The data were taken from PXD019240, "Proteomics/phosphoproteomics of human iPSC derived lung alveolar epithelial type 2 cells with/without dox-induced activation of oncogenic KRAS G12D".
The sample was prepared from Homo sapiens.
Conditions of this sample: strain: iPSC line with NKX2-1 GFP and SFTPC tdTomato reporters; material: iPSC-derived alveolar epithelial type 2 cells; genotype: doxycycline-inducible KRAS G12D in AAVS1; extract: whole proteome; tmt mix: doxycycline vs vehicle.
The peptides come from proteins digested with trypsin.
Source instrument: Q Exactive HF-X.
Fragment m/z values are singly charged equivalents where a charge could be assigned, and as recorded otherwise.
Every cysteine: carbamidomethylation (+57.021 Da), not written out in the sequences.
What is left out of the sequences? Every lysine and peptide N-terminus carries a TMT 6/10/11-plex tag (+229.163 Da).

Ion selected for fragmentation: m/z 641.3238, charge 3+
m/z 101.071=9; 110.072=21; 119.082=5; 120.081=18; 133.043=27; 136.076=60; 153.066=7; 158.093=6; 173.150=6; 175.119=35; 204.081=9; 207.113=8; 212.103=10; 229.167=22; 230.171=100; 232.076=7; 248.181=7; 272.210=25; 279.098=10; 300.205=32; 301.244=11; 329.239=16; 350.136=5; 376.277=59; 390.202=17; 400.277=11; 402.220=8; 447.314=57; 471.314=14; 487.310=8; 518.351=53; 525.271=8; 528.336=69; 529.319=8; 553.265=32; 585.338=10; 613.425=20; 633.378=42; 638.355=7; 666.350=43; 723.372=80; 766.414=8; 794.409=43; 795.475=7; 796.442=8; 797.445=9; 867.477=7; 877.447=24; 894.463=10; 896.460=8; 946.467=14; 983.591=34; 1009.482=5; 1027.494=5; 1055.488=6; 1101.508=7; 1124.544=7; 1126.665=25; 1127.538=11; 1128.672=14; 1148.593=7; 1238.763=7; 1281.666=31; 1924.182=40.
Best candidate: CYLGATCAYDAAK
Confidence: high
Next best: none
PTMs: only the fixed ones
Chemical formula: C78[13C]8H134N18[15N]2O25S2
Theoretical neutral mass: 1920.9480 Da
Explained intensity: 54%
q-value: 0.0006
Protein: Gem-associated protein 5 (GEMIN5, Q8TEQ6)
Position in protein: 1045-1057
Taxon: Homo sapiens
Measured neutral mass: 1920.950 Da
Order taken from the database: T6-C7
Fragment annotation:
m/z 101.071=9 (?); 110.072=21 (?); 119.082=5 (?); 120.081=18 (?); 133.043=27 (imm C(cam)); 136.076=60 (imm Y); 153.066=7 (?); 158.093=6 (?); 173.150=6 (?); 175.119=35 (?); 204.081=9 (CA-CO internal); 207.113=8 (?); 212.103=10 (?); 229.167=22 (?); 230.171=100 (whole tag); 232.076=7 (CA internal); 248.181=7 (?); 272.210=25 (?); 279.098=10 (YD internal); 300.205=32 (?); 301.244=11 (?); 329.239=16 (?); 350.136=5 (AYD internal); 376.277=59 (y1); 390.202=17 (b1); 400.277=11 (?); 402.220=8 (?); 447.314=57 (y2); 471.314=14 (?); 487.310=8 (?); 518.351=53 (y3); 525.271=8 (a2); 528.336=69 (?); 529.319=8 (?); 553.265=32 (b2); 585.338=10 (?); 613.425=20 (?); 633.378=42 (y4); 638.355=7 (a3); 666.350=43 (b3); 723.372=80 (b4); 766.414=8 (a5); 794.409=43 (b5); 795.475=7 (?); 796.442=8 (y5); 797.445=9 (?); 867.477=7 (y6); 877.447=24 (b6-H2O); 894.463=10 (?); 896.460=8 (?); 946.467=14 (?); 983.591=34 (?); 1009.482=5 (?); 1027.494=5 (a7); 1055.488=6 (b7); 1101.508=7 (?); 1124.544=7 (?); 1126.665=25 (?); 1127.538=11 (?); 1128.672=14 (?); 1148.593=7 (?); 1238.763=7 (?); 1281.666=31 (?); 1924.182=40 (?).